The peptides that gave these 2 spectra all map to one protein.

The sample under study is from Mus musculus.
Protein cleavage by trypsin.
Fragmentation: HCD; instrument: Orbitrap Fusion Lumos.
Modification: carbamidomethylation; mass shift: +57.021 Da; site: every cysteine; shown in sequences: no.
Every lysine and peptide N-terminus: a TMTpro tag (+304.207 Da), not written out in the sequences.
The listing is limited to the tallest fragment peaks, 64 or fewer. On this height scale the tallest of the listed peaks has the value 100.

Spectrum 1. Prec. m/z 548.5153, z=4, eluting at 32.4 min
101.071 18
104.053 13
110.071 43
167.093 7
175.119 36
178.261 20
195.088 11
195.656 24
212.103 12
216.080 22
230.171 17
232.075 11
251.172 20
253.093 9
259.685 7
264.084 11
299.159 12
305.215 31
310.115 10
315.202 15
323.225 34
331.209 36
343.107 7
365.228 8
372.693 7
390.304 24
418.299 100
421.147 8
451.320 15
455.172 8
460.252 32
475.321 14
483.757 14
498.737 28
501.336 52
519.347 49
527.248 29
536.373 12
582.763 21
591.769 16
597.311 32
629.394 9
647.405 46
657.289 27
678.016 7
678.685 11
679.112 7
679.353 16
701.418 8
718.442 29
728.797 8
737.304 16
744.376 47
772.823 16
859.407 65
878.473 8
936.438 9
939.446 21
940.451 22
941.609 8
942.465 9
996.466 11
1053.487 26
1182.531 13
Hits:
* ITQACMEGHDFHEGVR, very high, 99%
Ions assigned:
  418.30 b1
  859.41 y7
  501.34 b2-H2O
  519.35 b2
  744.38 y6
  647.41 b3
  110.07 immonium H
  331.21 y3
  175.12 y1
  597.31 y5
  460.25 y4
  305.22 cleaved tag
  527.25 y9++
  718.44 b4
  498.74 y8++
  657.29 y11++
  1053.49 y9
  390.30 a1
  582.76 y10-H2O++
  101.07 immonium Q
  772.82 y13++
  737.30 y12++
  591.77 y10++
  1182.53 y10
  104.05 immonium M
  299.16 y5++
  996.47 y8
  195.09 int GH
  232.08 int AC
  310.12 int GHD
  629.39 b3-H2O
  253.09 int HD
  701.42 b4-NH3
  878.47 b5
  455.17 int MEGH
  728.80 y12-NH3++
  167.09 int GH-CO
  372.69 y6++

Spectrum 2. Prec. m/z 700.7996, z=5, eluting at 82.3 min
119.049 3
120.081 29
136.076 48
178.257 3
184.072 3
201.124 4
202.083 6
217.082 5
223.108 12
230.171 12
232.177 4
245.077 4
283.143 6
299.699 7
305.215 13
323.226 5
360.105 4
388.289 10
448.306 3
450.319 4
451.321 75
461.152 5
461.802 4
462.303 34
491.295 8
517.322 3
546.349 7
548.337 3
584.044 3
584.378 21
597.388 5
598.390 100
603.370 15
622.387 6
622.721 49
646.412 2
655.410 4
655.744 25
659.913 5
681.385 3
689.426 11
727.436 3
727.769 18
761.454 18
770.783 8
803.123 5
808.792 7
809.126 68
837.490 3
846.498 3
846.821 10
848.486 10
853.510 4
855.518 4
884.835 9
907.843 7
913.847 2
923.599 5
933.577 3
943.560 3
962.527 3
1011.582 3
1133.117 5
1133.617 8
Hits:
* WKPANLKDVTDEDLNSYFK, very high, 99%
Ions assigned:
  598.39 y2
  451.32 y1
  809.13 b13+++
  622.72 b8+++
  136.08 immonium Y
  462.30 b2++
  120.08 immonium F
  655.74 b9+++
  584.38 b7+++
  761.45 y3
  727.77 b11+++
  603.37 b5++
  305.22 cleaved tag
  689.43 b10+++
  846.82 b14+++
  848.49 y4
  884.84 b15+++
  770.78 b12+++
  491.30 b1
  299.70 y2++
  546.35 b4++
  202.08 int NS
  283.14 int PAN
  923.60 b2
  461.15 int TDED
  217.08 int TD
  659.91 b6++
  360.11 int DED
  201.12 int VT
  245.08 int DE
  962.53 y5
  933.58 b8++
  184.07 int NS-H2O
  548.34 int KD
  943.56 int PANLKD
  913.85 b16+++

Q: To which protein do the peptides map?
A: 3-hydroxyisobutyryl-CoA hydrolase, mitochondrial (Hibch, Q8QZS1).

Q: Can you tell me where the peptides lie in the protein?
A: ITQACMEGHDFHEGVR (331-346), WKPANLKDVTDEDLNSYFK (358-376).

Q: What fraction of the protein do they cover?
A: In residues: 35 of 385, or 9%.